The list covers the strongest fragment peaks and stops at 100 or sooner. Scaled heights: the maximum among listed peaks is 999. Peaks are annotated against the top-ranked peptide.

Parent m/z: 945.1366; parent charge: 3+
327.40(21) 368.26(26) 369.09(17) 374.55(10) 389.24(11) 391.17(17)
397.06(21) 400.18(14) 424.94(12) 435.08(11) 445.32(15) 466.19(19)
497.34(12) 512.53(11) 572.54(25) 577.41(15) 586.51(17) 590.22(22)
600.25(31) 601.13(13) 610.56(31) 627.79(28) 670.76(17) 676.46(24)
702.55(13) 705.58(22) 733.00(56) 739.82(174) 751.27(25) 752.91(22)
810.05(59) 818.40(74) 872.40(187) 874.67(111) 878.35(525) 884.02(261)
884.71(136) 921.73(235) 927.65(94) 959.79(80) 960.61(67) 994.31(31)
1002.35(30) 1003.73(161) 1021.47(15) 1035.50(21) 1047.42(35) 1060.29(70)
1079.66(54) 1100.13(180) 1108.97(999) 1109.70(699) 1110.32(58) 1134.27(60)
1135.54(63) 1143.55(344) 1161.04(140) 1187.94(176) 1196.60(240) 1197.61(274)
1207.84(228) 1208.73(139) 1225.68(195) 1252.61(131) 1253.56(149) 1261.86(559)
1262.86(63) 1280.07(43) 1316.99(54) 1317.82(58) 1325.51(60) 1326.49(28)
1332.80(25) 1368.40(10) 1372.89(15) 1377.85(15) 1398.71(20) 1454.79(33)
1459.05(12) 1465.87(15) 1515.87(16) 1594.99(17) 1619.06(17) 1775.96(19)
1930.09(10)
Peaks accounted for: 878.35 is y14^2, 1197.61 is b21-H2O^2, 921.73 is y15^2, 1253.56 is y10, 1134.27 is y19^2, 1079.66 is b10, 1280.07 is b22^2, 1332.80 is y11-H2O, 397.06 is b7^2
Peptide: RPDPTPKLSSFPC(cam)PVC(cam)GRVYPM(ox)QK, fairly confident, 90%
Theoretical neutral mass: 2832.3873 Da
Precursor error: +0.2 ppm
Bond coverage: 6 of 23
Protein match: Zinc finger protein 335 (ZNF335, Q9H4Z2)
Species: Homo sapiens

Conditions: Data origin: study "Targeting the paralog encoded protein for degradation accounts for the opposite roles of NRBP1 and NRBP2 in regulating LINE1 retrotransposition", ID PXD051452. The specimen is from Homo sapiens. Experimental condition: strain: MCF-7; material: cells; extract: immunoprecipitate, in-gel trypsin digest. Peptides were generated by digestion with trypsin. Fragment tolerance: 0.5 m/z.